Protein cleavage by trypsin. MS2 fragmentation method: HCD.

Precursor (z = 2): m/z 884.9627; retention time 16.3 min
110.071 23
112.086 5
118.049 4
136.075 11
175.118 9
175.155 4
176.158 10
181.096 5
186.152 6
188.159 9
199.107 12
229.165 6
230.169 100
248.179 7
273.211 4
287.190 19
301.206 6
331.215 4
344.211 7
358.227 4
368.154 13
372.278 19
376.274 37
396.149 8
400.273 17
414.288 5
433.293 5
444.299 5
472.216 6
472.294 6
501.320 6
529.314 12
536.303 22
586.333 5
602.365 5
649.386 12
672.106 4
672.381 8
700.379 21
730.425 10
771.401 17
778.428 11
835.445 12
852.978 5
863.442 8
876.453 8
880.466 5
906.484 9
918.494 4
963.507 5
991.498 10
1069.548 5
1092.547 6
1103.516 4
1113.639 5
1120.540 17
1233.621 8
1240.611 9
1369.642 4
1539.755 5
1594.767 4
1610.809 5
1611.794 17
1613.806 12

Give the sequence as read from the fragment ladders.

Taking the precursor at m/z 884.9627 with its charge of 2+, we get a neutral mass of 1767.911 Da.

The y series goes from the C-terminus, and its starting value is water plus a proton (19.018):
y1 376.274: +357.256 = K(+229.16)
y2 536.303: +160.029 = C(+57.02)
y3 649.386: +113.083 = L/I
y4 778.428: +129.042 = E
y5 906.484: +128.056 = Q
y6 1069.548: +163.064 = Y
y8 1240.611: +171.063 = perhaps G + N (order unknown)
y9 1369.642: +129.031 = E
Step from the last y ion to MH+: 399.28 = perhaps A + V, or G + L/I, after taking off the terminal +229.16 (order unknown)

b fragments, read from the N-terminus, starting with one proton (1.007):
b1 287.190: +286.183 = G with the terminal +229.16
b2 400.273: +113.083 = L/I
b3 529.314: +129.041 = E
b4 586.333: +57.019 = G
b5 700.379: +114.046 = N
b6 863.442: +163.063 = Y
b7 991.498: +128.056 = Q
b8 1120.540: +129.042 = E
b9 1233.621: +113.081 = L/I
Spacing between the final b ion and MH+ minus water: 517.29 = perhaps C(+57.02) + K(+229.16) (order unknown)

Answer: the peptide is [TMT6plex]-GIEGNYQELC[Carbamidomethyl]K[TMT6plex], with calculated mass 1767.923 Da. Telling L from I takes more than these masses.

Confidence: 0.99
Assigned peaks:
mz,ion
376.274,y1
536.303,y2
649.386,y3
778.428,y4
906.484,y5
1069.548,y6
1240.611,y8
1369.642,y9
287.190,b1
400.273,b2
529.314,b3
586.333,b4
700.379,b5
863.442,b6
991.498,b7
1120.540,b8
1233.621,b9
1103.516,b8-NH3
372.278,a2
501.320,a3
672.381,a5
835.445,a6
963.507,a7
1092.547,a8
876.453,precursor-NH3++
136.075,Y immonium
230.169,whole tag